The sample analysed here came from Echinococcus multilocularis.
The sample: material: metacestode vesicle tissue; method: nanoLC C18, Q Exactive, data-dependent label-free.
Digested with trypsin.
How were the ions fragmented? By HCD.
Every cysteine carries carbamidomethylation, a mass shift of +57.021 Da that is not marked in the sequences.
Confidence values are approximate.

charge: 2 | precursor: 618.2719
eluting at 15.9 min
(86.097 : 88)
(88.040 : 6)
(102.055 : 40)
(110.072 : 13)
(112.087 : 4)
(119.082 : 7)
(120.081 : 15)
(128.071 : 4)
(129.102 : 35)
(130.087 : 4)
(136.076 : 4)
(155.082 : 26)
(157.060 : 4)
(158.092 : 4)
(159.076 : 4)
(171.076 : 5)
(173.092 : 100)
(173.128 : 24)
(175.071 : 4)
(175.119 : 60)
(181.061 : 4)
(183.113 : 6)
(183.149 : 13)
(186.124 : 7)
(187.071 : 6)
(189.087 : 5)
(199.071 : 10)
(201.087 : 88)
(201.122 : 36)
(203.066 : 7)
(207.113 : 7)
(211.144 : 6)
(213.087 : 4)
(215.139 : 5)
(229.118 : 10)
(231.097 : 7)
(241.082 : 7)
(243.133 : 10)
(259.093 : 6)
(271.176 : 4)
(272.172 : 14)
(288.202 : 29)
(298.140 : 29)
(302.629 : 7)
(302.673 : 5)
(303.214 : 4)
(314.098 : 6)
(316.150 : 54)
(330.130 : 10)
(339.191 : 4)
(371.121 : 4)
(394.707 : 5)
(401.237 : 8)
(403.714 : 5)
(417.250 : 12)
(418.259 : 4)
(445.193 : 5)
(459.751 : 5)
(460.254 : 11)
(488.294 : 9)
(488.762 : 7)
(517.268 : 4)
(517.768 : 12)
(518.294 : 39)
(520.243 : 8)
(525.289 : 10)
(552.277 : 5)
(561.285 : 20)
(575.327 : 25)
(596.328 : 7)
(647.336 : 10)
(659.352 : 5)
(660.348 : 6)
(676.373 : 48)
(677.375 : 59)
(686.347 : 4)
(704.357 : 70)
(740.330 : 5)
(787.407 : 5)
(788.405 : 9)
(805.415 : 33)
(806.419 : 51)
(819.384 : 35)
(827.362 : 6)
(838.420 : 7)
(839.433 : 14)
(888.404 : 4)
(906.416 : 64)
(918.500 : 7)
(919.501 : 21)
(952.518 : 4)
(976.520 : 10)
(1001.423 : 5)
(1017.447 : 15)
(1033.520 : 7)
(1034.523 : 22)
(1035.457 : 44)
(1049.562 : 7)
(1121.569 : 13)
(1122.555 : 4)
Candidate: AEESDGETEIR
Certainty: high
Chemical formula: C48H78N14O24; Explained intensity: 48%; Source protein: 26S proteasome non-ATPase regulatory subunit 6 (EmuJ_000960400, A0A068YI69); Protein positions: 93-103; Taxon: Echinococcus multilocularis; Order not shown by the fragments: A1-E2
Peak labels: immonium L/I at 86.097 | immonium D at 88.040 | immonium E at 102.055 | immonium R-NH3 at 112.087 | y1-NH3 at 158.092 | GE-CO internal at 159.076 | a2 at 173.092 | SD-CO internal at 175.071 | y1 at 175.119 | GE internal at 187.071 | b2 at 201.087 | SD internal at 203.066 | ET-H2O internal at 213.087 | EI-CO internal at 215.139 | ET internal at 231.097 | EE-H2O internal at 241.082 | EI internal at 243.133 | EE internal at 259.093 | y2-NH3 at 271.176 | y2 at 288.202 | b3 at 330.130 | y3 at 417.250 | y4 at 518.294 | y5 at 647.336 | y6-H2O at 686.347 | y6 at 704.357 | y7 at 819.384 | y8-H2O at 888.404 | y8 at 906.416 | y9-H2O at 1017.447 | y9 at 1035.457
Likely co-fragmented peptide: LSDLETSANKR/2 at m/z 617.33, with b2 at 201.122 | y2 at 303.214 | b3 at 316.150 | y4 at 488.294 | y5 at 575.327 | y6 at 676.373 | y7 at 805.415 | y8 at 918.500 | y9 at 1033.520